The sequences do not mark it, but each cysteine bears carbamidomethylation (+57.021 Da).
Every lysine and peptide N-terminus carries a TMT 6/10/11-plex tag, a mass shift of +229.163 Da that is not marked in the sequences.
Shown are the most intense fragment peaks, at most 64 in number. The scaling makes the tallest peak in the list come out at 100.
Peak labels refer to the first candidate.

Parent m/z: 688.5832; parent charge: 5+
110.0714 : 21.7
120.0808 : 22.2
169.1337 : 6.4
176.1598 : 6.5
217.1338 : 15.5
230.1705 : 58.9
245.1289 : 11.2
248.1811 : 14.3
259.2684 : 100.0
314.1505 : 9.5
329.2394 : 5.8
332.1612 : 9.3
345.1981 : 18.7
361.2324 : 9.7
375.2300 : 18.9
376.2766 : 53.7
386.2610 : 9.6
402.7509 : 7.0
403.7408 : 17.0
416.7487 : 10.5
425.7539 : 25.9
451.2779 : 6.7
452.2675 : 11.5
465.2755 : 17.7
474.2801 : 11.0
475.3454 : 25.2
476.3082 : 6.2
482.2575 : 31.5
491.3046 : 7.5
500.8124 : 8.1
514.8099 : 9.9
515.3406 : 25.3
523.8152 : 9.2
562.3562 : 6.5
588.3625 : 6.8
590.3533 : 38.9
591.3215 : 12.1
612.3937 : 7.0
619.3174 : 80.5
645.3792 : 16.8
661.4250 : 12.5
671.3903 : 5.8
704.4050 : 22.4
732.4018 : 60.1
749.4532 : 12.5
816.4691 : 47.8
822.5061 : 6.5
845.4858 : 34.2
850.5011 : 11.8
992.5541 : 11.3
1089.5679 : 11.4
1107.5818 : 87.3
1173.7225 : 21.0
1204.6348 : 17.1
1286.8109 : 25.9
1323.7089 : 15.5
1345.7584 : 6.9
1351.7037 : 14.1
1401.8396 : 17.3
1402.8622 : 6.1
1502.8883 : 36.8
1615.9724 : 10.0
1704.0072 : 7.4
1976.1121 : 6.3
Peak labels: 1107.5818 is b7; 619.3174 is b3; 732.4018 is b4; 230.1705 is intact tag; 376.2766 is y1; 816.4691 is y5; 1502.8883 is y9; 845.4858 is b5; 482.2575 is b2; 1286.8109 is y7; 475.3454 is y2; 704.4050 is a4; 120.0808 is imm(F); 110.0714 is imm(H); 1173.7225 is y6; 345.1981 is b1; 1401.8396 is y8; 1204.6348 is b8; 1323.7089 is a9; 217.1338 is int PF-CO; 1351.7037 is b9; 591.3215 is a3; 1089.5679 is b7-H2O; 992.5541 is b6; 245.1289 is int PF; 1615.9724 is y10
Ranked matches:
1) DHHIIFDPFLTGNSLTDIKPEDVK	99%
PTMs: only the fixed ones | Molecular formula: C149[13C]12H251N34[15N]3O45 | Calculated monoisotopic mass: 3437.8803 Da | Intensity explained: 60% | Backbone bonds with an ion: 17 of 23 | Observed mass: 3437.880 Da | Stretches of unproven order: L10-S14, P20-D22

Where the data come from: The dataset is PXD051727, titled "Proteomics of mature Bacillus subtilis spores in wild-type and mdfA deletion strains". Sample organism: Bacillus subtilis PY79. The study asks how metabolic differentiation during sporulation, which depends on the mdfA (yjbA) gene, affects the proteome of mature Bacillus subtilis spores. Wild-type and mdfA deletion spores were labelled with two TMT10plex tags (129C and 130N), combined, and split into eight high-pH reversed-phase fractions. The sample: strain: PY79; material: mature spores; extract: high pH reversed-phase peptide fraction; fraction: 5. Digestion of the proteins employed trypsin. Run on Orbitrap Fusion.